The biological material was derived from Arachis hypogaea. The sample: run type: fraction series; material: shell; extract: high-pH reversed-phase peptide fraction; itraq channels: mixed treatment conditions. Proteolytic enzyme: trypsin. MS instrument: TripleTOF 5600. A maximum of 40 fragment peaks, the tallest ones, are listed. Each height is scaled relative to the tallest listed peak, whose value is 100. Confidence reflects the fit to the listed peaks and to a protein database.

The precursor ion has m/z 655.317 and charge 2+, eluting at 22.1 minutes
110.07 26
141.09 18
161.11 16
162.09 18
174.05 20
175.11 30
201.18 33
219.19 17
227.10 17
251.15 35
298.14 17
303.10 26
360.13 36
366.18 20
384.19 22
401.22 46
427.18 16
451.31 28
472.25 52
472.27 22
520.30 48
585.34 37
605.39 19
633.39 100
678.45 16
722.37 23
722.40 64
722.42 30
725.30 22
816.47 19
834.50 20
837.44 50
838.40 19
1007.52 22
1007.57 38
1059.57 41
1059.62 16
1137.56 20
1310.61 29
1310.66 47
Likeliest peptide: (+42.01)-MEGIDHLAPER
Probability: 0.99
Modifications: acetylation on the N-terminus
Molecular formula: C55H88N16O19S
Monoisotopic mass: 1308.6132 Da
Intensity explained: 35%
Cleavages seen: 7 of 10
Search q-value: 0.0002
Peak identities: 298.14 -> APE internal, 303.10 -> b(2), 360.13 -> b(3), 366.18 -> IDH internal, 384.19 -> y(3)-NH3, 401.22 -> y(3), 472.25 -> y(4), 585.34 -> y(5), 722.40 -> y(6), 725.30 -> b(6), 837.44 -> y(7), 1007.52 -> y(9)